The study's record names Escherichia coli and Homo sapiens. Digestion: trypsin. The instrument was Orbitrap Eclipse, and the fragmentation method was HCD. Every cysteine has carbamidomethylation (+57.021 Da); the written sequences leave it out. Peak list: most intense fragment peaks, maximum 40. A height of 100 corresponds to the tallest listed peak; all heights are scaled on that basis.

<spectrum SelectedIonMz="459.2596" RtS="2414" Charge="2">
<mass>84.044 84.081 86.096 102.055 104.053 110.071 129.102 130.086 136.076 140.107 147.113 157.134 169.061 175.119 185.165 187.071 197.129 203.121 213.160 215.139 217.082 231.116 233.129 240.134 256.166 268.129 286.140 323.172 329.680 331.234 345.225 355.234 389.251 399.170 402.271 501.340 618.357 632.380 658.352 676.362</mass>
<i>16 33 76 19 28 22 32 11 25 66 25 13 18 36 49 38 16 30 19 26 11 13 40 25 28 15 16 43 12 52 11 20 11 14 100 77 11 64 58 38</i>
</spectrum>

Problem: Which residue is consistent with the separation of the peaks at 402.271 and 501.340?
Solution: gap=99.069; residue=valine (V); residue mass=99.068

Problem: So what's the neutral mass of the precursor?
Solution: The calculation (m/z − 1.00728) × 2 returns 916.505 Da.

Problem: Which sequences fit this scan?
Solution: EGVMVAK[Propionyl]K
Confidence in the match: 90%

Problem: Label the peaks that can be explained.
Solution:
imm E-H2O: 84.044
imm K-NH3: 84.081
a1: 102.055
imm M: 104.053
y1-H2O: 129.102
y1-NH3: 130.086
y1: 147.113
b2-H2O: 169.061
b2: 187.071
b3-H2O: 268.129
b3: 286.140
y2: 331.234
int(VAK[Propionyl]): 355.234
b4-H2O: 399.170
y3: 402.271
y4: 501.340
y5: 632.380